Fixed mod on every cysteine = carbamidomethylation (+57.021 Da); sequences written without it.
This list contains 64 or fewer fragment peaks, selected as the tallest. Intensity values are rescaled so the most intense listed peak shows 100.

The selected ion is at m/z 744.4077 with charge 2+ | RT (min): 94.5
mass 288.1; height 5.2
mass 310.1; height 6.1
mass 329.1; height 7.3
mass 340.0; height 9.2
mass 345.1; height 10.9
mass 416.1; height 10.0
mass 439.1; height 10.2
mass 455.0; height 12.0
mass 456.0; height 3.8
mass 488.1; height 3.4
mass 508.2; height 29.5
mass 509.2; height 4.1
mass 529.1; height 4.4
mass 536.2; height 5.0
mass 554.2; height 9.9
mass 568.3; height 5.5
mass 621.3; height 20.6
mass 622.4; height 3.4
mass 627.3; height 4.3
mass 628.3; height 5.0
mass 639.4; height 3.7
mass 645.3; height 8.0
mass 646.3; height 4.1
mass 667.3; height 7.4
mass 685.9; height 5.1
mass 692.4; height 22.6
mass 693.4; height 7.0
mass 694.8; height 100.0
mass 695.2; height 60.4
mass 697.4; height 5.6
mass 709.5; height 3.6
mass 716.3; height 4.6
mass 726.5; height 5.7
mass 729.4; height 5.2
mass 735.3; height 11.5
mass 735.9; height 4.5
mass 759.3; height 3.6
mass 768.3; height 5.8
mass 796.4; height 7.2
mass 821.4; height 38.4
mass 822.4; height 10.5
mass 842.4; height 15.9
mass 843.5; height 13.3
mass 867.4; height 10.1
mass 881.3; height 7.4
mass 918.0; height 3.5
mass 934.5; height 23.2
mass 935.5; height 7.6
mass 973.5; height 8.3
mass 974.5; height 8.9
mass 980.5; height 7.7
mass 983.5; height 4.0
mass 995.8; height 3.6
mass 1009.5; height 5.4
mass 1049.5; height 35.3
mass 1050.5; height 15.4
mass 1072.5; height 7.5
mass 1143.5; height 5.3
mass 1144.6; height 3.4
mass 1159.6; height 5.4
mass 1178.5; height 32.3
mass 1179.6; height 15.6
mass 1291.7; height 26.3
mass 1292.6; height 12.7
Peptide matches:
#1 VPLEDLEALYGIR (more likely than not)
#2 VPIEDLEALYGIR (less likely)
Leucine and isoleucine cannot be told apart here.
Interpreted peaks, assuming the first:
ion	m/z
y2	288.1
b3	310.1
y3	345.1
b4	439.1
y4	508.2
y4+i	509.2
b5-18	536.2
b5	554.2
y5	621.3
y5+i	622.4
a6	639.4
b6	667.3
y6	692.4
y6+i	693.4
y12^2	694.8
parent-18^2	735.3
b7	796.4
y7	821.4
y7+i	822.4
b8	867.4
y8	934.5
y8+i	935.5
b9	980.5
y9	1049.5
y9+i	1050.5
b10	1143.5
b10+i	1144.6
y10	1178.5
y10+i	1179.6
y11	1291.7
y11+i	1292.6

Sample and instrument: Species: Rhizobium cf. leguminosarum. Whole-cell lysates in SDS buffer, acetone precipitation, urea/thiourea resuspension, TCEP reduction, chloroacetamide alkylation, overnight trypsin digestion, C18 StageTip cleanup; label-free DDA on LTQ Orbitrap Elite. Sample details: material: whole cell lysate; treatment: sulfoquinovose. Proteolysis was carried out with trypsin. Tandem mass spectra were obtained on LTQ Orbitrap Elite by means of CID fragmentation. Fragment masses are of low resolution, good to about 0.5 m/z.